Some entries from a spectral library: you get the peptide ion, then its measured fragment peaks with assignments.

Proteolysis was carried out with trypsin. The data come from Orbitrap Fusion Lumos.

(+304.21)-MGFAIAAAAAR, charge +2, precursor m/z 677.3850
pic 175.118 / 10 y1;
pic 226.811 / 2;
pic 226.827 / 8;
pic 230.169 / 4;
pic 300.167 / 2 y3-NH3;
pic 305.214 / 4 cleaved tag;
pic 356.193 / 3;
pic 388.229 / 2 y4;
pic 408.259 / 4 a1;
pic 412.736 / 12;
pic 436.254 / 7 b1;
pic 448.255 / 11;
pic 451.319 / 4;
pic 459.266 / 2 y5;
pic 483.773 / 6;
pic 492.330 / 4;
pic 493.277 / 3 b2;
pic 519.293 / 2;
pic 530.302 / 4 y6;
pic 640.344 / 6 b3;
pic 643.386 / 3 y7;
pic 671.919 / 2;
pic 711.382 / 15 b4;
pic 714.423 / 5 y8;
pic 824.464 / 7 b5;
pic 861.495 / 3 y9;
pic 895.504 / 6 b6;
pic 918.513 / 15 y10;
pic 966.541 / 4 b7;
pic 1037.578 / 3 b8;
pic 1049.552 / 5;
pic 1124.598 / 7;
pic 1181.619 / 7;
pic 1192.625 / 30;
pic 1194.625 / 33;
pic 1196.636 / 22;
pic 1198.643 / 100;
pic 1223.620 / 2;
pic 1226.636 / 5;
pic 1227.641 / 6
Match probability: 99%

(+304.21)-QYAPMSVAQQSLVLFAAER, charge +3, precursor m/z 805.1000
pic 175.118 / 7 y1;
pic 200.103 / 5 int AQ;
pic 226.822 / 8;
pic 229.100 / 3 int PM;
pic 257.124 / 3 int QQ;
pic 298.121 / 27 int PMS-H2O;
pic 304.161 / 3 y2;
pic 316.132 / 10 int PMS;
pic 334.190 / 12;
pic 375.198 / 6 y3;
pic 382.716 / 12;
pic 397.188 / 5;
pic 433.272 / 15 b1;
pic 446.235 / 11 y4;
pic 448.237 / 3;
pic 482.747 / 7;
pic 491.752 / 5;
pic 532.280 / 7;
pic 568.341 / 3 a2;
pic 593.303 / 19 y5;
pic 596.336 / 26 b2;
pic 639.378 / 6 a3;
pic 666.371 / 4;
pic 667.373 / 100 b3;
pic 706.387 / 23 y6;
pic 748.380 / 3;
pic 895.466 / 12 b5;
pic 918.538 / 14 y8;
pic 964.486 / 19 b6-H2O;
pic 982.497 / 16 b6;
pic 1005.570 / 29 y9;
pic 1063.556 / 5 b7-H2O;
pic 1081.565 / 10 b7;
pic 1116.606 / 5 y10-NH3;
pic 1133.629 / 17 y10;
pic 1152.602 / 10 b8;
pic 1244.662 / 5 y11-NH3;
pic 1261.687 / 13 y11;
pic 1280.661 / 3 b9;
pic 1332.726 / 9 y12
Match probability: 99%